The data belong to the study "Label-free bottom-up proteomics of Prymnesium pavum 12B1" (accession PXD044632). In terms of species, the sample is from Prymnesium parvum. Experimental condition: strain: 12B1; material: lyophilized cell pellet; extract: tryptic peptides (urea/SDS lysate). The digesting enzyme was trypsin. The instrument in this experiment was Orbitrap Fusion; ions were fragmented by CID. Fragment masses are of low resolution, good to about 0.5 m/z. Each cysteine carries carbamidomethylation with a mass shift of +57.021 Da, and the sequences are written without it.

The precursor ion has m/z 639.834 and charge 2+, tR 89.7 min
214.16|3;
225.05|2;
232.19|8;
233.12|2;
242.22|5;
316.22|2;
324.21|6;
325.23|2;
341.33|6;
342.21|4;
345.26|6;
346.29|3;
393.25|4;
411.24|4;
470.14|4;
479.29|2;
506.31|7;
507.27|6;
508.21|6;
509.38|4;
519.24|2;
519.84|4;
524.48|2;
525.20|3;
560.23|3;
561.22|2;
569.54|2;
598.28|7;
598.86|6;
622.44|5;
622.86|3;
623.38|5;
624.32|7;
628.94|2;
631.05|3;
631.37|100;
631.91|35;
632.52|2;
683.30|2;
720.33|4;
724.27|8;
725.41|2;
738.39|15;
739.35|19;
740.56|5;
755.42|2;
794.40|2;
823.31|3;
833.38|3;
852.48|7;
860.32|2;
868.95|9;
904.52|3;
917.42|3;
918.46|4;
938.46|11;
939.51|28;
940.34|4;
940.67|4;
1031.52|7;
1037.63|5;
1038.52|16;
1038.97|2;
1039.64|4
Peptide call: QLVSLDDYIGR (0.99)
Modified residues: none
Theoretical neutral mass: 1277.6616 Da
Share of listed intensity explained: 18%
Bonds covered: 6 of 10
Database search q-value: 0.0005
Protein: Histidine kinase/HSP90-like ATPase domain-containing protein (AB1Y20_009262, A0AB34K0Z7)
Residues: 454-464
Order not fixed by the main ion series: Q1-L2, S4-L5, D7-Y8, G10-R11
Labelled peaks: 232.19 y2+, 345.26 y3+, 623.38 y5+, 738.39 y6+, 938.46 y8+, 1037.63 y9+, 242.22 b2+, 341.33 b3+, 720.33 y6-H2O+, 833.38 y7-H2O+, 324.21 b3-NH3+, 411.24 b4-NH3+, 917.42 b8-NH3+